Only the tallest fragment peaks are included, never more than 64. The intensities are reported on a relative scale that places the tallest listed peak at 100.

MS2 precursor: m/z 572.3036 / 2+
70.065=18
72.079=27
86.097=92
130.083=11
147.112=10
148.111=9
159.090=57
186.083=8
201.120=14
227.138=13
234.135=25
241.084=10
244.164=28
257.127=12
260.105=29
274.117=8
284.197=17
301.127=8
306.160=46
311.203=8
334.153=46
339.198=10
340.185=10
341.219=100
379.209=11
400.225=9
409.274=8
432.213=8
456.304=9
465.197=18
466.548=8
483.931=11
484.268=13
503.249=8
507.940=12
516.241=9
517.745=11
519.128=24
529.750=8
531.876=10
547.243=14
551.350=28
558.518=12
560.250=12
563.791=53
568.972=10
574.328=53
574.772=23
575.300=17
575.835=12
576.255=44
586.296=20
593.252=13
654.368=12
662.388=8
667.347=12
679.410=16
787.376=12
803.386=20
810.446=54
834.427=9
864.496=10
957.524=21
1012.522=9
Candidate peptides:
- WFMQPIPPK	0.99
PTMs: none
Elemental formula: C57H82N12O11S
Monoisotopic mass: 1142.5947 Da
Precursor error: -1.8 ppm
Bond coverage: 7 of 8
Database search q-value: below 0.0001
Source protein: Glutamate / aspartate ABC transporter-periplasmic binding protein (gltI, Q88NY2)
Residues: 269-277
Precursor neutral mass: 1142.593 Da
Peak assignments: imm(P) = 70.07, imm(L/I) = 86.10, y1+ = 147.11, imm(W) = 159.09, y2-NH3+ = 227.14, y2+ = 244.16, internal-MQ = 260.11, a2+ = 306.16, b2+ = 334.15, internal-QPI = 339.20, y3+ = 341.22, b3+ = 465.20, y5+ = 551.35, parent-NH3++ = 563.79, b4+ = 593.25, y6-NH3+ = 662.39, y6+ = 679.41, b6+ = 803.39, y7+ = 810.45, y8+ = 957.52

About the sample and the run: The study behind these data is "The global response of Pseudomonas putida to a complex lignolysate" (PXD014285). The biological source of the sample is Pseudomonas putida KT2440. Sample conditions: strain: KT2440; material: cell pellet; time: 10 hours. Cleavage enzyme: trypsin. Acquisition was done on 6550 iFunnel Q-TOF LC/MS.